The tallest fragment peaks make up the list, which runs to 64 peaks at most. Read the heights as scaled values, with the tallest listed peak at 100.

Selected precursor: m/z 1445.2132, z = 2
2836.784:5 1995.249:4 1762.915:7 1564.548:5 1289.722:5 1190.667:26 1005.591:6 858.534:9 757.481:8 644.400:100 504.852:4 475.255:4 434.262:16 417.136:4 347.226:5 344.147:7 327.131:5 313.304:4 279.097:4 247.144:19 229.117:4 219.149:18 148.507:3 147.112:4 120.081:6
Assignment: FVVEDYDATSPNDFVGQFTLPLSSLK
Match confidence: 0.90
Elemental formula: C133H197N29O43
Theoretical neutral mass: 2888.4120 Da
Backbone bonds with an ion: 12 of 25
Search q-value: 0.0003
Taxon: Homo sapiens
Matched peaks: 147.112: y1 +K | 347.226: y3 +SL | 434.262: y4 +S | 644.400: y6 +PL | 757.481: y7 +L | 858.534: y8 +T | 1005.591: y9 +F | 1190.667: y11 +GQ | 1289.722: y12 +V | 1762.915: y16 | 247.144: b2 +FV | 475.255: b4 +VE | 219.149: a2 | 229.117: internal VE | 279.097: internal DY | 327.131: internal PND | 344.147: internal VED | 120.081: immonium F

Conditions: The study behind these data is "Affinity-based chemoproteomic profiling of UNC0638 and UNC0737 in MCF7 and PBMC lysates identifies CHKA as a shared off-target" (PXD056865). The material is from Homo sapiens. Sample details: strain: MCF7; material: whole cell lysate; extract: affinity pull-down on immobilised UNC0965 (biotinylated UNC0638). Protease used: trypsin. The mass spectrometer was Q Exactive. These are deconvoluted peaks, so an ion of higher charge, the precursor included, can appear at its 1+ m/z.